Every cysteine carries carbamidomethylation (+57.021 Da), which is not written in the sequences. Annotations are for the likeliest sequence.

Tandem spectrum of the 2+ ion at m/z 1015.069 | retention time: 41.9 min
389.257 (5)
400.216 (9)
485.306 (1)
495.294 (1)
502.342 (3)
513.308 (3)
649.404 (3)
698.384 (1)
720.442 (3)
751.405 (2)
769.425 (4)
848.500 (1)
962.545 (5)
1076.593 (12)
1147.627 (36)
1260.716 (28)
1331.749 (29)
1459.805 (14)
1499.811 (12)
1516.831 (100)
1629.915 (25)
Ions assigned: {"389.257": "y3+ +TLR", "502.342": "y4+ +I", "649.404": "y5+ +F", "720.442": "y6+ +A", "848.500": "y7+ +Q", "962.545": "y8+ +N", "1076.593": "y9+ +N", "1147.627": "y10+ +A", "1260.716": "y11+ +I", "1331.749": "y12+ +A", "1459.805": "y13+ +Q", "1516.831": "y14+ +G", "1629.915": "y15+ +I", "400.216": "b4+", "513.308": "b5+ +I", "698.384": "b7+ +GQ", "769.425": "b8+ +A", "485.306": "y4-NH3+", "1499.811": "y14-NH3+", "495.294": "b5-H2O+", "751.405": "b8-H2O+"}
Assignment: SAQLIGQAIANNQAFITLR
P(correct): 0.85
Alternative assignments: SAQLIGQAIANNQAFLTLR - 0.15
Leucine and isoleucine cannot be told apart here.
Backbone bonds with an ion: 13 of 18 | Precursor neutral mass: 2028.123 Da | Residues whose order the peaks leave open: S1-L4, T17-R19

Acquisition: Derived from Arabidopsis thaliana. Experimental condition: strain: Col-0; time: 2.5 weeks growth; medium: soil, 16 hour photoperiod. The proteins had been digested by trypsin. The measurements were made on Q Exactive.